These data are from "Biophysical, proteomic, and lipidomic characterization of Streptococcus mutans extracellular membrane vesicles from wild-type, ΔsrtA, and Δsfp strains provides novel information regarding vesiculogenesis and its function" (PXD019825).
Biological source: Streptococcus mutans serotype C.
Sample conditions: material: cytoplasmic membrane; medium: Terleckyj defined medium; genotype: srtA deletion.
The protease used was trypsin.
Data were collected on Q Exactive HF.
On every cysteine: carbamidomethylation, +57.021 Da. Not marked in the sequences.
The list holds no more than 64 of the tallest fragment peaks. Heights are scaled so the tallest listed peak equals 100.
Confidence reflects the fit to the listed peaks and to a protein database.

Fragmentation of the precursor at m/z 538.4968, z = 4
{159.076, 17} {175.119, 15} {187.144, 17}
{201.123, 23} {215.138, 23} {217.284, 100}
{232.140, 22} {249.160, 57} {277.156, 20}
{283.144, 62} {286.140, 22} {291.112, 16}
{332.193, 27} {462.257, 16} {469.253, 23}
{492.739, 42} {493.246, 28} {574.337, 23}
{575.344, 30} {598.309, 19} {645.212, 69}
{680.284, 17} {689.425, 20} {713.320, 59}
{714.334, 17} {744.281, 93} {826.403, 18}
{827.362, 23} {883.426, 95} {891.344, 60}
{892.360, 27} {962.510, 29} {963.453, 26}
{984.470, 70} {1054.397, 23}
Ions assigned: y3 at 332.193, y4 at 469.253, y6 at 713.320, y7 at 826.403, y8 at 883.426, y9 at 984.470, y9^2+ at 492.739, b5 at 645.212, b6 at 744.281, b7 at 891.344, b8 at 1054.397, b6-CH4SO at 680.284, int(TG) at 159.076, int(LT-CO) at 187.144, int(LT) at 215.138, int(YL-CO) at 249.160, int(YL) at 277.156, int(GLD) at 286.140
Possible peptides:
1) M[Oxidation]MNHDVFYLTGLDEHGQK: uncertain
2) MM[Oxidation]NHDVFYLTGLDEHGQK: uncertain
The fragments leave the site open.